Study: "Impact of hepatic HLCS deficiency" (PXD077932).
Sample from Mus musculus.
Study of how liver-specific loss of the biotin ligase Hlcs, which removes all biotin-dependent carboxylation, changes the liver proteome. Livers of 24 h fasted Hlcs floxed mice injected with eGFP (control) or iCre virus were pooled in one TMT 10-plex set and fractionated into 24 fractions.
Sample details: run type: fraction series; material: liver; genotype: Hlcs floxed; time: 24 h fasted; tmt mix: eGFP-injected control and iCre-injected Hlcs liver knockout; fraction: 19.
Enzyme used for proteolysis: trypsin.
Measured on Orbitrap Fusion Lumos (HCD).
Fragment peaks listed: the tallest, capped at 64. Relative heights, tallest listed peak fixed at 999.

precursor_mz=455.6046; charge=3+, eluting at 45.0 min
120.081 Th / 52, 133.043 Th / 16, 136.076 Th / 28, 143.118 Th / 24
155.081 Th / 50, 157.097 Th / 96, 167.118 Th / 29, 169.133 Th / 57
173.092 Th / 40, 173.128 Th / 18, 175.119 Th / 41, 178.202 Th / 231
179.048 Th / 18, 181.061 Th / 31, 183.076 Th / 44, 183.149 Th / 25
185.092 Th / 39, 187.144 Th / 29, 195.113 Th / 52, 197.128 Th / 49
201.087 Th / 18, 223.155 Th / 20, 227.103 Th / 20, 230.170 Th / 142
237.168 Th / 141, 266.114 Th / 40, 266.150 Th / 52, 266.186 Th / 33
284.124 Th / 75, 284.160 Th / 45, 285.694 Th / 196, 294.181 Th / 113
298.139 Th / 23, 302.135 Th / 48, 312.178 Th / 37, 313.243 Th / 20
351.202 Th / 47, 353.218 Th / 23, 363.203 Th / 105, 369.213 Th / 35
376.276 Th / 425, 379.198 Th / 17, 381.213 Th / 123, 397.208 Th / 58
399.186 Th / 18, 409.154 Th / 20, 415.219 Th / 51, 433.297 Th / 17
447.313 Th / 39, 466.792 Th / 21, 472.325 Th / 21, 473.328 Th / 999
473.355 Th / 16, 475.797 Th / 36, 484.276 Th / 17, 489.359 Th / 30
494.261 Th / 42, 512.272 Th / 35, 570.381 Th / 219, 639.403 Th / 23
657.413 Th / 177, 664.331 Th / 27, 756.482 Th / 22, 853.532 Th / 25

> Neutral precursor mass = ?
Applying (m/z − 1.00728) × 3 yields 1363.792 Da.

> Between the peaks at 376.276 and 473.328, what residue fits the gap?
Observed 97.052, residue mass 97.053, matched to proline (P).

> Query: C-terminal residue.
Residue: lysine (K).

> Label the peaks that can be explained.
mz,ion
376.276,y1
473.328,y2
237.168,y2²⁺
570.381,y3
285.694,y3²⁺
657.413,y4
756.482,y5
853.532,y6
475.797,y7²⁺
201.087,b2
302.135,b3
415.219,b4
512.272,b5
639.403,y4-H2O
466.792,y7-H2O²⁺
183.076,b2-H2O
284.124,b3-H2O
397.208,b4-H2O
494.261,b5-H2O
173.092,a2
484.276,a5
157.097,int. SP-CO
167.118,int. PP-CO
169.133,int. PV-CO
185.092,int. SP
195.113,int. PP
197.128,int. PV
266.150,int. PVS-H2O
284.160,int. PVS
294.181,int. PPV
381.213,int. PPVS
230.170,cleaved tag

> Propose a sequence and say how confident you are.
EATLPPVSPPK[TMT6plex] (99%)

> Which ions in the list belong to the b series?
b2, b3, b4 and b5.

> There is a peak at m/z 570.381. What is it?
The signal at m/z 570.381 corresponds to y3, namely the last 3 residues (PPK), charge 1+.

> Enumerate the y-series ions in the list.
y1, y2, y3, y4, y5, y6 and y7.